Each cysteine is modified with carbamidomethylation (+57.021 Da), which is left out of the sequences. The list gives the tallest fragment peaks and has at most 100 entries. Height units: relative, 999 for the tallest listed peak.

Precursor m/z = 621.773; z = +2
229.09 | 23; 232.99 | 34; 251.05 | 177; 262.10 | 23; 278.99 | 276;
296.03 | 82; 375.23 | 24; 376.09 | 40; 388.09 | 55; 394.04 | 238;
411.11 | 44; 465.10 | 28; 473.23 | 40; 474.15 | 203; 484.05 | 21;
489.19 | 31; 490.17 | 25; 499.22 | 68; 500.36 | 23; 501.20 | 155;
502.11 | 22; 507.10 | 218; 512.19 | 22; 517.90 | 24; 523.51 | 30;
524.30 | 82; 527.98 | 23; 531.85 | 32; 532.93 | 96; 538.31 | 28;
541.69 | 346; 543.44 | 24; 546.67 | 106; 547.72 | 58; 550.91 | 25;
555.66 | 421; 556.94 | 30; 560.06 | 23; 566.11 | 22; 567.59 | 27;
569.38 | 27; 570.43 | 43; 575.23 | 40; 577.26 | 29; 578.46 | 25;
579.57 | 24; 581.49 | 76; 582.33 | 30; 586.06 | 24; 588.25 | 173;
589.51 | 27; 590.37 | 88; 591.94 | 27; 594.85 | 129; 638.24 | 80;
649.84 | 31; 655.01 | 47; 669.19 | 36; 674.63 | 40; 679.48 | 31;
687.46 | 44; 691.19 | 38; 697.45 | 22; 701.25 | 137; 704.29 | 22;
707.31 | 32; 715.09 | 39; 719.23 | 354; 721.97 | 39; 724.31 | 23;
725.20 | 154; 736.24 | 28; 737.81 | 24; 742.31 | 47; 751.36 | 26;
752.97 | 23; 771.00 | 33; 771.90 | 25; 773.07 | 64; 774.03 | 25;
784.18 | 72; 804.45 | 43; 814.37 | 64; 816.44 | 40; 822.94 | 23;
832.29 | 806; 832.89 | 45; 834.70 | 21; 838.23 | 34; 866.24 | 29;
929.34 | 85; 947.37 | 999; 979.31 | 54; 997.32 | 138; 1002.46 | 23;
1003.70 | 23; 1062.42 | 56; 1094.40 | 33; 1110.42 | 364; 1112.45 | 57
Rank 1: YSHISMLDYN
Confidence: 0.99
Chemical formula: C55H79N13O18S | Termini: one end was not made by the enzyme | Stretches of unproven order: Y1-S2
Fragment assignments:
* 296.03 = y2+
* 411.11 = y3+
* 524.30 = y4+
* 742.31 = y6+
* 251.05 = b2+
* 388.09 = b3+
* 501.20 = b4+
* 588.25 = b5+
* 719.23 = b6+
* 832.29 = b7+
* 947.37 = b8+
* 474.15 = b8++
* 1110.42 = b9+
* 555.66 = b9++
* 278.99 = y2-NH3+
* 394.04 = y3-NH3+
* 507.10 = y4-NH3+
* 638.24 = y5-NH3+
* 724.31 = y6-H2O+
* 725.20 = y6-NH3+
* 1062.42 = y9-NH3+
* 232.99 = b2-H2O+
* 701.25 = b6-H2O+
* 814.37 = b7-H2O+
* 929.34 = b8-H2O+
* 473.23 = a4+
* 502.11 = b4+ 13C

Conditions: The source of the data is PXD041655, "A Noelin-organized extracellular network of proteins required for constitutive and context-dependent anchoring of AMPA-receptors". The study covers Mus musculus and Rattus norvegicus. Experimental condition: method: Orbitrap Elite, nanoLC-MS/MS, CID top-10, positive; genotype: wild type; treatment: affinity purification with anti-His-tag antibody. Digestion: trypsin. The method of fragmentation was CID. MS2 resolution: low (0.5 m/z tolerance).